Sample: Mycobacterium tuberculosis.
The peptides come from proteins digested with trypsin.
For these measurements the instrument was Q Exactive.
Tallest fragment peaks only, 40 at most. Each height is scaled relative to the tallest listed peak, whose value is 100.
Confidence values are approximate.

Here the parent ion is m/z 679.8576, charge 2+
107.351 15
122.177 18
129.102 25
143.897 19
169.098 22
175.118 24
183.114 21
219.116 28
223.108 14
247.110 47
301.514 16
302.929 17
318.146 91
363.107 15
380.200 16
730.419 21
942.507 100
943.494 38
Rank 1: M(+15.99)VAVPDAASIAAAR [very likely]
PTMs: oxidation on M1
Share of listed intensity explained: 61%
Bonds covered: 5 of 13
From protein: L-cysteine desulfhydrase Cds1 (cds1, O69652)
Location: 273-286
Neutral mass: 1357.701 Da
Order taken from the database: M1-V2, P5-D6, A7-A13
Interpreted peaks: y1 (175.118) | b2-CH4SO (183.114) | a2 (219.116) | b2 (247.110) | b3 (318.146) | y8 (730.419) | y10 (942.507)